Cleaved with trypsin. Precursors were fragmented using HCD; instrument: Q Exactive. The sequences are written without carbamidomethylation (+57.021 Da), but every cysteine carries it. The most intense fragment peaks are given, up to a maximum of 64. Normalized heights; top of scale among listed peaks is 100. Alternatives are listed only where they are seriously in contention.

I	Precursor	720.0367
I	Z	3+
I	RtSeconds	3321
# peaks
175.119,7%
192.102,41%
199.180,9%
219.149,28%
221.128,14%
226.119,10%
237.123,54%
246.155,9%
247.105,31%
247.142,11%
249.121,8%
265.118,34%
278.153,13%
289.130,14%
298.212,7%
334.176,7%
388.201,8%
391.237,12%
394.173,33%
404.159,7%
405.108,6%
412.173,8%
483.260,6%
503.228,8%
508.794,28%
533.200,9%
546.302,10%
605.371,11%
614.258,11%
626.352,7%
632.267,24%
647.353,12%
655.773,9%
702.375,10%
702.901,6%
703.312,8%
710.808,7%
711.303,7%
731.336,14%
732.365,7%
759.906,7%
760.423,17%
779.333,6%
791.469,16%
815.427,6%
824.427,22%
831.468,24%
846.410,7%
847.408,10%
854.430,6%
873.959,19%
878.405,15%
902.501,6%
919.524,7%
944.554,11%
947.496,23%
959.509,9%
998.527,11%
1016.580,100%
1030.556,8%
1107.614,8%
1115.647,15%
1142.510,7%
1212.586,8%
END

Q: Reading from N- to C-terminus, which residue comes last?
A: Lysine, symbol K.

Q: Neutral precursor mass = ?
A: Mass (neutral) 2157.088 Da, computed as (m/z − 1.00728) × 3.

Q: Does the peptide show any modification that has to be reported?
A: Negative.

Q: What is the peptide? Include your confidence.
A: YTFVEDCKVPQSVTILMK (high, 99%)

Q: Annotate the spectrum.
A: 219.149 int(FV-CO), 221.128 int(TF-CO), 226.119 int(PQ), 237.123 a_2, 247.105 b_2-H2O, 247.142 int(FV), 249.121 int(TF), 265.118 b_2, 278.153 y_2, 289.130 int(CK), 388.201 int(CKV), 391.237 y_3, 394.173 b_3-H2O, 404.159 int(DCK), 405.108 int(EDC), 503.228 int(DCKV), 508.794 y_9++, 533.200 int(EDCK), 605.371 y_5, 626.352 int(PQSVTI), 759.906 y_13++, 791.469 y_7, 815.427 y_14-H2O++, 824.427 y_14++, 873.959 y_15++, 902.501 y_8-NH3, 919.524 y_8, 947.496 y_16++, 1016.580 y_9, 1115.647 y_10, 1142.510 b_9

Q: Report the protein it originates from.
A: Chaperonin (PSYICH_LOCUS12621, A0A9P0D070), residues 359 to 376.